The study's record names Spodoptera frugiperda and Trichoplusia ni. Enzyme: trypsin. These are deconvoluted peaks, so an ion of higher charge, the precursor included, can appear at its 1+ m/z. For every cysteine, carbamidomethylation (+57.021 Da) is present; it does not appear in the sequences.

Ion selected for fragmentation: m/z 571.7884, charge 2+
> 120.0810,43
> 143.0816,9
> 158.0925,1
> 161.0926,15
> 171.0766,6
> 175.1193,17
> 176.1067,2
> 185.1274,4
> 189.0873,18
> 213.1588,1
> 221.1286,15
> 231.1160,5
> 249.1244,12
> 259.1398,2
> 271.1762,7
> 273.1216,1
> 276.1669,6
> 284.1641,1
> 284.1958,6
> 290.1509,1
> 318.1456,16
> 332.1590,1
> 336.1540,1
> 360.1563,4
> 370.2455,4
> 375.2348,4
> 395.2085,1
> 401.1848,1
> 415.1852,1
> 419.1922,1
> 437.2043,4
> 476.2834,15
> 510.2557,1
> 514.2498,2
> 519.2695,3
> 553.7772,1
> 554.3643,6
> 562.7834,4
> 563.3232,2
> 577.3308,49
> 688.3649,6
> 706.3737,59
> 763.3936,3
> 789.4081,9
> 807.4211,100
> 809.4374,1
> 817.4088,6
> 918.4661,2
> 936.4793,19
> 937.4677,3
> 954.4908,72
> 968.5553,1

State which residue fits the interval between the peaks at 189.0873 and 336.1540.
The two peaks differ by 147.0667; this matches phenylalanine (F), residue mass 147.0684.

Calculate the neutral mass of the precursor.
1141.562 Da; that is (m/z − 1.00728) times 2.

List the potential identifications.
STFTETTVTR, 99%

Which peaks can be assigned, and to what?
120.0810: imm(F), 158.0925: y1-NH3, 161.0926: a2, 171.0766: b2-H2O, 175.1193: y1, 189.0873: b2, 221.1286: internal TF-CO, 249.1244: internal TF, 259.1398: y2-NH3, 276.1669: y2, 318.1456: b3-H2O, 336.1540: b3, 375.2348: y3, 395.2085: y7-H2O(2+), 419.1922: b4-H2O, 437.2043: b4, 476.2834: y4, 519.2695: y9-H2O(2+), 562.7834: precursor-H2O(2+), 577.3308: y5, 688.3649: y6-H2O, 706.3737: y6, 789.4081: y7-H2O, 807.4211: y7, 936.4793: y8-H2O, 937.4677: y8-NH3, 954.4908: y8

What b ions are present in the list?
b2, b3 and b4.